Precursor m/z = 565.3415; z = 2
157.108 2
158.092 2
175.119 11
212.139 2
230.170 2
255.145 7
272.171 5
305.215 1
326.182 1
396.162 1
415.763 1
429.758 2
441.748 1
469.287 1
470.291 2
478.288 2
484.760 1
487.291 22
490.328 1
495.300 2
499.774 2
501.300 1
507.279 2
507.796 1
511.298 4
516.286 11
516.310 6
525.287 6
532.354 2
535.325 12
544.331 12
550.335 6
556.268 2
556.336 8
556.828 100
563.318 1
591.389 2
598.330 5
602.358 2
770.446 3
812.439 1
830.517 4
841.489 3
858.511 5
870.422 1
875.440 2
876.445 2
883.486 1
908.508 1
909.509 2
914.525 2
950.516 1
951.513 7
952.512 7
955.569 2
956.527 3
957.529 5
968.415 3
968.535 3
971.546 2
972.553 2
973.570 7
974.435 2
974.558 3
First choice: [TMTpro]-ARSPAAPR, good
Modifications: a TMTpro tag on the N-terminus; Chemical formula: C42[13C]7H85N15[15N]2O13; Theoretical neutral mass: 1128.6688 Da; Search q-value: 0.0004; Taxon: Homo sapiens; Neutral mass: 1128.668 Da; Order not shown by the fragments: A1-R2, P4-A6
Ion assignments:
m/z 175.119: y1
m/z 272.171: y2
m/z 511.298: y5
m/z 598.330: y6
m/z 532.354: b2
m/z 858.511: b6
m/z 429.758: b6(2+)
m/z 955.569: b7
m/z 478.288: b7(2+)
m/z 157.108: y1-H2O
m/z 158.092: y1-NH3
m/z 255.145: y2-NH3
m/z 326.182: y3-NH3
m/z 602.358: b3-NH3
m/z 770.446: b5-NH3
m/z 841.489: b6-NH3
m/z 591.389: a3
m/z 830.517: a6
m/z 556.336: p-H2O(2+)
m/z 556.828: p-NH3(2+)
m/z 305.215: intact tag

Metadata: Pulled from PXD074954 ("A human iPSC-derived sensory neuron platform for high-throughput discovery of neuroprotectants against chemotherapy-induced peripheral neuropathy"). The sample was taken from Homo sapiens. Conditions of this sample: run type: fraction series; extract: Fe-NTA phosphopeptide enrichment; fraction: 21. The proteins had been digested by trypsin. Fragmentation by HCD; spectra measured on Orbitrap Ascend.